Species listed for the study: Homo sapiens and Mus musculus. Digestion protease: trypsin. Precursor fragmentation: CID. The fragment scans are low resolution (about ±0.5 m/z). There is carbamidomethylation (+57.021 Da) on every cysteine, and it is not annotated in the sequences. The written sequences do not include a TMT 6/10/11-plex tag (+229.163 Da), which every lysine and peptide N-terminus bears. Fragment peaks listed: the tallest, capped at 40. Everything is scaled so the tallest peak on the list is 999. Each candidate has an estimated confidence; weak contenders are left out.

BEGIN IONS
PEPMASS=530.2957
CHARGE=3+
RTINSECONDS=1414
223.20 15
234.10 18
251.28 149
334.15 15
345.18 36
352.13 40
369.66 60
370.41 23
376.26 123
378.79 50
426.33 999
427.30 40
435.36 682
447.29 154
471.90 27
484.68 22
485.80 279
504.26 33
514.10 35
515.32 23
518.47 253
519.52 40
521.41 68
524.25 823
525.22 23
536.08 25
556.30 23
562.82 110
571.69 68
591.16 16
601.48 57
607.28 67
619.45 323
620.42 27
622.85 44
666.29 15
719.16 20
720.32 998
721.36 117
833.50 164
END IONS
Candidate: DYPDIHTAAK - high
Mods: only the fixed ones
Chemical formula: C66[13C]8H115N15[15N]2O21
Theoretical neutral mass: 1587.8663 Da
Precursor error: -0.6 ppm
Protein: Kinetochore-associated protein 1 (Kntc1, Q8C3Y4)
Precursor neutral mass: 1587.865 Da
Residues the ladder does not order: Y2-D4
Fragment ions: 376.26 [y1] | 447.29 [y2] | 518.47 [y3] | 619.45 [y4] | 378.79 [y5^2+] | 435.36 [y6^2+] | 622.85 [y9^2+] | 345.18 [b1] | 720.32 [b4] | 833.50 [b5] | 485.80 [b6^2+] | 571.69 [b8^2+] | 607.28 [b9^2+] | 426.33 [y6-18^2+] | 562.82 [b8-18^2+] | 524.25 [precursor-18^3+] | 519.52 [y3 iso1] | 620.42 [y4 iso1] | 721.36 [b4 iso1]